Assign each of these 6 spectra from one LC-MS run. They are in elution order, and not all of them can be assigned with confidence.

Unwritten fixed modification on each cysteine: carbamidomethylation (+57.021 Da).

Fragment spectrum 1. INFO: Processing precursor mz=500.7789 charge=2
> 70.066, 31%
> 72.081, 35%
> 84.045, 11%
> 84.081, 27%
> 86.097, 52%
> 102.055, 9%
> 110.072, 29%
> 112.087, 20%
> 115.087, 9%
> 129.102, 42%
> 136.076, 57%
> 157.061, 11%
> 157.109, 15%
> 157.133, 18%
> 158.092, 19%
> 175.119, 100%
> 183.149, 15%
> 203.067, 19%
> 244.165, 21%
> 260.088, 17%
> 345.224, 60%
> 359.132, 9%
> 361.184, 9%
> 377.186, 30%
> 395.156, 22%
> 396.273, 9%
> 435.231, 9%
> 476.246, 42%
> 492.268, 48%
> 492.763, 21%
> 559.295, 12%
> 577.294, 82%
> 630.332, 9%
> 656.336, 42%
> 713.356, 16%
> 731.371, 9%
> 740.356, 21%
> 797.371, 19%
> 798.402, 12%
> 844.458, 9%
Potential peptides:
1. RLAAEDGLR (confidence 99%)
Precursor neutral mass: 999.543 Da
Ion assignments:
84.045	E-18 immonium
86.097	L/I immonium
102.055	E immonium
112.087	R-17 immonium
157.109	y1-18
158.092	y1-17
175.119	y1
345.224	y3
492.268	precursor-17^2
656.336	b6
713.356	b7
731.371	y7
844.458	y8

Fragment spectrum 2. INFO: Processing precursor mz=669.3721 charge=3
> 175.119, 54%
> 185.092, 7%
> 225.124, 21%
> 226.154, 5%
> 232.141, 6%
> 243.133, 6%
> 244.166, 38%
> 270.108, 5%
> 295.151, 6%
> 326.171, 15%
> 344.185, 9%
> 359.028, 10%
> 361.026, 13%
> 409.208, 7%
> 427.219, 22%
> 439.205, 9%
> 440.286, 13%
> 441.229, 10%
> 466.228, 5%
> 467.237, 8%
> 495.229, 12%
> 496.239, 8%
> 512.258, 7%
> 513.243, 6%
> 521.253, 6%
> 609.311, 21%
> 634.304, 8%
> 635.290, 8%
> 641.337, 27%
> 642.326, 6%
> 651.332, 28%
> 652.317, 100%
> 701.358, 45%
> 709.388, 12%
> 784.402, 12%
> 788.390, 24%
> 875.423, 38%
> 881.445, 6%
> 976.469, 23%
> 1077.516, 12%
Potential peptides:
1. KQVEASVAENLKPGDPVPK (confidence 60%)
2. something else (confidence 40%)
Precursor neutral mass: 2005.094 Da
Ion assignments:
226.154	y2-18
244.166	y2
440.286	y4
709.388	y7

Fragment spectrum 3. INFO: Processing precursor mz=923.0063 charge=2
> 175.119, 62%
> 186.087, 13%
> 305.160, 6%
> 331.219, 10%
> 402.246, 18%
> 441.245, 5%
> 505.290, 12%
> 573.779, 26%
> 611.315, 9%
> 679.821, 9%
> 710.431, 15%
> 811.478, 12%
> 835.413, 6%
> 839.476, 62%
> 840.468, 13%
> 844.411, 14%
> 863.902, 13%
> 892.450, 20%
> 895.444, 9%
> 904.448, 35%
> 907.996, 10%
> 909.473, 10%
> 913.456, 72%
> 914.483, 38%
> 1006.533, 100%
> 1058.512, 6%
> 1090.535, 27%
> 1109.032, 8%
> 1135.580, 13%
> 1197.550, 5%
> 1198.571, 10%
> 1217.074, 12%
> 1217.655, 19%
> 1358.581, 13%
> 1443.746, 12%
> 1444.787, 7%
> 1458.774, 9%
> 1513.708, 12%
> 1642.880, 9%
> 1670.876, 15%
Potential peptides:
1. AAVQALREPPPSPEQVR (confidence 90%)
Precursor neutral mass: 1843.998 Da
Ion assignments:
175.119	y1
402.246	y3
441.245	b5
611.315	y5-17
710.431	b7
811.478	a8
839.476	b8
892.450	y8-17
909.473	y8
914.483	precursor-17^2
1006.533	y9
1135.580	y10
1217.655	b12
1443.746	b14
1458.774	y13-17
1642.880	a16
1670.876	b16

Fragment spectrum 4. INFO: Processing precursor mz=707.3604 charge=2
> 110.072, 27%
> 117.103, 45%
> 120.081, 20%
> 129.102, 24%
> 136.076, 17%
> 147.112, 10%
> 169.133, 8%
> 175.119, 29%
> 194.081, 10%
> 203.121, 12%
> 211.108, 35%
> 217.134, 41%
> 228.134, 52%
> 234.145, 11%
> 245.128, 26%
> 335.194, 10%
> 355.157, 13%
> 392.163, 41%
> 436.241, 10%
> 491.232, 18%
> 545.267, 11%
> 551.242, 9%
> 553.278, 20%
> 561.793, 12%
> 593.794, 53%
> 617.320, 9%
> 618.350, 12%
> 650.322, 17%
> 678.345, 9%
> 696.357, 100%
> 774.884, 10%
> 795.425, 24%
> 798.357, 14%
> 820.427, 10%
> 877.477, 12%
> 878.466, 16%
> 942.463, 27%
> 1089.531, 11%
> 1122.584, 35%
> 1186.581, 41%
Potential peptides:
1. VQPFM(+15.99)VPYTTSK (confidence 99%)
Precursor neutral mass: 1412.706 Da
Ion assignments:
120.081	F immonium
129.102	y1-18
136.076	Y immonium
147.112	y1
211.108	b2-17
217.134	PF-28 internal
228.134	b2
234.145	y2
245.128	PF internal
335.194	y3
392.163	PFM(+15.99) internal
436.241	y4
491.232	PFM(+15.99)V internal
545.267	y9^2
561.793	y10-64^2
593.794	y10^2
678.345	y6-18
696.357	y6
795.425	y7
878.466	y8-64
942.463	y8
1089.531	y9
1122.584	y10-64
1186.581	y10

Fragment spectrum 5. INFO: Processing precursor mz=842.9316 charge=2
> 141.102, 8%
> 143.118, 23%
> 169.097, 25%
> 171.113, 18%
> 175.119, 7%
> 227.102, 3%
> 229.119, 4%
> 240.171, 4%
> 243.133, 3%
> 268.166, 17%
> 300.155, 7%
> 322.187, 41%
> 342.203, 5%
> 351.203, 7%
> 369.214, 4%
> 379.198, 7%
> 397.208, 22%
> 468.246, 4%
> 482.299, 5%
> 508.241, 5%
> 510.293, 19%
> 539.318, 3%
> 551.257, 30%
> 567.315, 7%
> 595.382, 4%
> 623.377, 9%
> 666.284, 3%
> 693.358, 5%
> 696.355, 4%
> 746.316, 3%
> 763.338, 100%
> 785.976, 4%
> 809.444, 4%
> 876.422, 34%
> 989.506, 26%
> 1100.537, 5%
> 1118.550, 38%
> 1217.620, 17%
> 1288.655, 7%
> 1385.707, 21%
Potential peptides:
1. GLEPAVELLPDGGDFR (confidence 99%)
Precursor neutral mass: 1683.849 Da
Ion assignments:
141.102	PA-28 internal
143.118	a2
169.097	PA internal
171.113	b2
175.119	y1
227.102	EP internal
229.119	VE internal
243.133	LE internal
268.166	PAV internal
300.155	b3
322.187	y2
342.203	VEL internal
369.214	a4
379.198	b4-18
397.208	b4
468.246	b5
510.293	PAVEL internal
539.318	a6
551.257	y5
567.315	b6
623.377	PAVELL internal
666.284	y6
693.358	y13^2
696.355	b7
746.316	y7-17
763.338	y7
809.444	b8
876.422	y8
989.506	y9
1100.537	y10-18
1118.550	y10
1217.620	y11
1288.655	y12
1385.707	y13

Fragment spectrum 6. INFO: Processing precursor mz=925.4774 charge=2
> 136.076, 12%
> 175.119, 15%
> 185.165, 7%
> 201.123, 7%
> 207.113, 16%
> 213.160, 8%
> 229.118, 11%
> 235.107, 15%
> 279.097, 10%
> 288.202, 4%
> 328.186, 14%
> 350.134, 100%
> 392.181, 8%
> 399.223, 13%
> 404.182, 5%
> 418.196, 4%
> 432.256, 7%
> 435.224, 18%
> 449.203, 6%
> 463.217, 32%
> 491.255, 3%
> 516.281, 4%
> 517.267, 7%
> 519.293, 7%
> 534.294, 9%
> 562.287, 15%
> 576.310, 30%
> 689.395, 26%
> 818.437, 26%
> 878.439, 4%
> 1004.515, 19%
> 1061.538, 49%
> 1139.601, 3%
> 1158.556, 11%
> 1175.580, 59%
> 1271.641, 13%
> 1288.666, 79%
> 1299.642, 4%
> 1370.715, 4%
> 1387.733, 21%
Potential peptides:
1. AYDLVLNGWELGSGSIR (confidence 99%)
Precursor neutral mass: 1848.940 Da
Ion assignments:
136.076	Y immonium
175.119	y1
185.165	LV-28 internal
201.123	SI internal
207.113	a2
213.160	LV internal
229.118	DL internal
235.107	b2
279.097	YD internal
288.202	y2
328.186	DLV internal
350.134	b3
392.181	YDL internal
432.256	y4
435.224	a4
463.217	b4
519.293	y5
534.294	a5
562.287	b5
576.310	y6
689.395	y7
818.437	y8
1004.515	y9
1061.538	y10
1158.556	y11-17
1175.580	y11
1271.641	y12-17
1288.666	y12
1370.715	y13-17
1387.733	y13

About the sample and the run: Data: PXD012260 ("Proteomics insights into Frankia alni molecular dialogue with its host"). The sample comes from Frankia alni ACN14a. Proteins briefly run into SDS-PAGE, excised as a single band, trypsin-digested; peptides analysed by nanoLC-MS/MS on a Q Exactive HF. The sample: strain: ACN14a. Proteolysis was carried out with trypsin.